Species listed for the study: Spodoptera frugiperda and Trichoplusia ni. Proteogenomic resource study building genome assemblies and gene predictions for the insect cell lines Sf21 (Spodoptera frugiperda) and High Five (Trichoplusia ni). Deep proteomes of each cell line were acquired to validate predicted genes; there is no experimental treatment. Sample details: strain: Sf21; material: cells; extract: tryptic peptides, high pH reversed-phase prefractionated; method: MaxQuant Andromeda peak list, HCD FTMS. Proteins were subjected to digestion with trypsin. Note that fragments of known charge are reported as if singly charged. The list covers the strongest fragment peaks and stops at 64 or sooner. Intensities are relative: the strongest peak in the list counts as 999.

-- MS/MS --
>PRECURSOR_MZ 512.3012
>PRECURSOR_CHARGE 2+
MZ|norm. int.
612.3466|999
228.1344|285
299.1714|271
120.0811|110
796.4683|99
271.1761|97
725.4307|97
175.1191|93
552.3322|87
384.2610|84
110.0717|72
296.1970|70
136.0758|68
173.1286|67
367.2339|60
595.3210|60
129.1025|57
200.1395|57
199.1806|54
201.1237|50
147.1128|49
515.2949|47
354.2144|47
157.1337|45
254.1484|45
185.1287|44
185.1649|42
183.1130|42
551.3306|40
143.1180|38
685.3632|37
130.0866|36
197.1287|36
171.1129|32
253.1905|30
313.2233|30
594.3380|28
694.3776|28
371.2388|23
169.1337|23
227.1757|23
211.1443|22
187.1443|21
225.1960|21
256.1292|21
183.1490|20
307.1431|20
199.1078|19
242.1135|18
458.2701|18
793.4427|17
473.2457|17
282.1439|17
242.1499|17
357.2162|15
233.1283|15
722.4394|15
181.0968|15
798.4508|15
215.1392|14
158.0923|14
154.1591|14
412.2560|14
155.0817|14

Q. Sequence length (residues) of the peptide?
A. 11 amino acid residues.

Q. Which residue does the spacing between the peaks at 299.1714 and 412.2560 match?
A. They sit 113.0846 apart, and that matches leucine or isoleucine (L/I) (residue mass 113.0841).

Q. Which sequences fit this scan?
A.
  GGIALPGSPVR 99%

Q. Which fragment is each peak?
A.
m/z 175.1191: y(1)
m/z 371.2388: y(3)
m/z 458.2701: y(4)
m/z 515.2949: y(5)
m/z 612.3466: y(6)
m/z 725.4307: y(7)
m/z 796.4683: y(8)
m/z 228.1344: b(3)
m/z 299.1714: b(4)
m/z 412.2560: b(5)
m/z 158.0923: y(1)-NH3
m/z 354.2144: y(3)-NH3
m/z 594.3380: y(6)-H2O
m/z 595.3210: y(6)-NH3
m/z 200.1395: a(3)
m/z 271.1761: a(4)
m/z 384.2610: a(5)
m/z 143.1180: GI-CO internal
m/z 155.0817: PG internal
m/z 157.1337: IA-CO internal
m/z 169.1337: PV-CO internal
m/z 171.1129: GI internal
m/z 183.1490: LP-CO internal
m/z 185.1287: IA internal
m/z 197.1287: PV internal
m/z 211.1443: LP internal
m/z 242.1135: PGS internal
m/z 242.1499: GIA internal

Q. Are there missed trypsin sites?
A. Zero missed sites.

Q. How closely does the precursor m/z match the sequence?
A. theoretical_mz=512.3009; error=+0.6 ppm.

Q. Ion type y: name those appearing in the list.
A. y1, y3, y4, y5, y6, y7 and y8.

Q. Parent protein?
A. Huntingtin (LOC118270753, A0A9R0DVC5, Spodoptera frugiperda), residues 1107 to 1117; the same sequence is also encoded elsewhere (other genes: 2).